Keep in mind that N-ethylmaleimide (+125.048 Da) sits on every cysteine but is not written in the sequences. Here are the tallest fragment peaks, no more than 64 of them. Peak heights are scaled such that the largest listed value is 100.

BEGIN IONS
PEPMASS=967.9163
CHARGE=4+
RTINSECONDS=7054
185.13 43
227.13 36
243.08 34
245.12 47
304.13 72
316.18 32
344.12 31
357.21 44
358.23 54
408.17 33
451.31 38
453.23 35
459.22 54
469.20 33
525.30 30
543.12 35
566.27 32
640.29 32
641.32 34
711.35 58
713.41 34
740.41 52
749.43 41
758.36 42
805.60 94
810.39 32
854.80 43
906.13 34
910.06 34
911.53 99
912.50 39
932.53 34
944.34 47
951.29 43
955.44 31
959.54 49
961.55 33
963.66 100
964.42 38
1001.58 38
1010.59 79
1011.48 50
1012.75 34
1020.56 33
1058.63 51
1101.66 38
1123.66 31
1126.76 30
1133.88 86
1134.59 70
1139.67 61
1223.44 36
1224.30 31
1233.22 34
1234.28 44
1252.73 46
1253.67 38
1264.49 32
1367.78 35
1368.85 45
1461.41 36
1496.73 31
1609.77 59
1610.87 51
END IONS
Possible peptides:
1. DCDPTTGETDDEGYEDEYVLEDLEVTVADHIQK, 0.99
Modified residues: only the fixed ones; Precursor error: +1.1 ppm; Intensity explained: 40%; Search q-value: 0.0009; From protein: Coatomer subunit gamma-1 (COPG1, Q9Y678); Residues: 734-766; Observed mass: 3867.636 Da
Peak identities:
525.30 → y4
640.29 → y5
711.35 → y6
810.39 → y7
911.53 → y8
1010.59 → y9
1139.67 → y10
1252.73 → y11
1367.78 → y12
1496.73 → y13
1609.77 → y14
1058.63 → y18^2+
1233.22 → y21^2+
344.12 → b2
459.22 → b3
758.36 → b6
944.34 → b8
316.18 → a2
963.66 → precursor-H2O^4+
912.50 → y8 isotope
1011.48 → y9 isotope
1253.67 → y11 isotope
1610.87 → y14 isotope

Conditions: The study's record names Homo sapiens and Mus musculus. The study asks whether disrupting selenocysteine metabolism upstream of GPX4 drives oxidative cell death, measuring protein S-cysteinylation. PSTK-knockout human HT-1080 cells and Txnrd1-knockout mouse Pfa1 cells were treated with or without buthionine sulfoximine to deplete glutathione, in the presence of liproxstatin-1, and cysteinylated, NEM-capped and unmodified cysteines were quantified in the same run. Sample conditions: extract: in-gel tryptic digest. The protease used was trypsin. Fragmentation: HCD; instrument: Orbitrap Fusion Lumos. Fragments were measured at unit resolution, so match them within 0.5 m/z.